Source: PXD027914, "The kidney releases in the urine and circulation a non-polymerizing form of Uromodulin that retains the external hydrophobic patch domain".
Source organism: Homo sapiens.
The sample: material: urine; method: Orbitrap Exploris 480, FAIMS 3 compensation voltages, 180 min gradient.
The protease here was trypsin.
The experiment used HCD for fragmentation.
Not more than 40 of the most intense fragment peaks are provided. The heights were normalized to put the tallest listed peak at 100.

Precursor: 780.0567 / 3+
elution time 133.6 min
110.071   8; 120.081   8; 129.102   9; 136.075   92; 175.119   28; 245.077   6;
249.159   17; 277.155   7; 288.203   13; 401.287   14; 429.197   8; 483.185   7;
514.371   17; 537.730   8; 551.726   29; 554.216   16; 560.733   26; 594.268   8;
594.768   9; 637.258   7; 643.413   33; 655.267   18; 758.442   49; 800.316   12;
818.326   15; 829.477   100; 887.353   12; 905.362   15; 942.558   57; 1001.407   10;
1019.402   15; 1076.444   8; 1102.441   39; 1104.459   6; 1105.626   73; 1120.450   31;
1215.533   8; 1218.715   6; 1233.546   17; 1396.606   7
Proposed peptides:
#1 N[Deamidated]ETHATYSNTLYLADEIIIR - 0.99
PTMs: deamidation on N1; Elemental formula: C103H160N26O36; Calculated monoisotopic mass: 2337.1489 Da; Cleavages seen: 17 of 19; Protein: Uromodulin (UMOD, P07911); Position in protein: 396-415; Neutral mass: 2337.148 Da; Order not shown by the fragments: N1-E2, T3-H4
Peak labels: 110.071 = immonium H | 136.075 = immonium Y | 175.119 = y1 | 245.077 = b2 | 249.159 = LY-CO internal | 277.155 = LY internal | 288.203 = y2 | 401.287 = y3 | 429.197 = LADE internal | 483.185 = b4 | 514.371 = y4 | 551.726 = b10-H2O^2 | 554.216 = b5 | 560.733 = b10^2 | 637.258 = b6-H2O | 643.413 = y5 | 655.267 = b6 | 758.442 = y6 | 800.316 = b7-H2O | 818.326 = b7 | 829.477 = y7 | 887.353 = b8-H2O | 905.362 = b8 | 942.558 = y8 | 1001.407 = b9-H2O | 1019.402 = b9 | 1102.441 = b10-H2O | 1105.626 = y9 | 1120.450 = b10 | 1215.533 = b11-H2O | 1218.715 = y10 | 1233.546 = b11 | 1396.606 = b12